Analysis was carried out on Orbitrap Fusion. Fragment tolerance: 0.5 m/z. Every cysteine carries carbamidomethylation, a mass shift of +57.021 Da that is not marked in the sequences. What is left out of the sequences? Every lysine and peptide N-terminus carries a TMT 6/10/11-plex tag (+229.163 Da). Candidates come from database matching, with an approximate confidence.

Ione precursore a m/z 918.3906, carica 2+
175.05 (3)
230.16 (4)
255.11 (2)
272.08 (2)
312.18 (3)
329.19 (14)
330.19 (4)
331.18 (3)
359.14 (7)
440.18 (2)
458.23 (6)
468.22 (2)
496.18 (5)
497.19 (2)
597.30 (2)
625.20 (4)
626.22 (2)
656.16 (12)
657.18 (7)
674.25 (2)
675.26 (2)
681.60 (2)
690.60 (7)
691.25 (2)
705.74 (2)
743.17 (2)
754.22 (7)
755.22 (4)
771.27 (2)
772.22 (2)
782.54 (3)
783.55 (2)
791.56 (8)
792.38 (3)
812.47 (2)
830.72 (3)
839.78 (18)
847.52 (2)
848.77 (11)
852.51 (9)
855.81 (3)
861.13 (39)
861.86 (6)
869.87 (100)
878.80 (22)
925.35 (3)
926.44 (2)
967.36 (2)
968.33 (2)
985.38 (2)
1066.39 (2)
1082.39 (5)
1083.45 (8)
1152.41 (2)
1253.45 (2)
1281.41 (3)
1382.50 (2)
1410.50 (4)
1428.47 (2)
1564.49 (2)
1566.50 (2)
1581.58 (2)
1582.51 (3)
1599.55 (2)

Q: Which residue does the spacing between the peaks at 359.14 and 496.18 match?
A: A residue mass of 137.06, that of histidine (H), matches the observed gap of 137.04.

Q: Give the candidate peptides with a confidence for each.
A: EHEEGRDS[Phospho]EEGPR - high

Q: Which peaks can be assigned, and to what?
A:
175.05: y1
255.11: y2-NH3
272.08: y2
312.18: y3-NH3
329.19: y3
359.14: b1
440.18: y4-H2O
458.23: y4
468.22: a2
496.18: b2
497.19: b2 isotope
597.30: a3
656.16: y6-H3PO4
771.27: y7-H3PO4
869.87: precursor-H3PO4 2+
967.36: b6
1564.49: b11

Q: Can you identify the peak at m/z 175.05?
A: The m/z 175.05 peak is y1, meaning the last residue (R), charge 1+.

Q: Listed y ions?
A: y1, y2, y3 and y4.

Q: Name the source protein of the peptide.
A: Hepatoma-derived growth factor-related protein 2 (HDGFL2, Q7Z4V5), residues 618 to 630.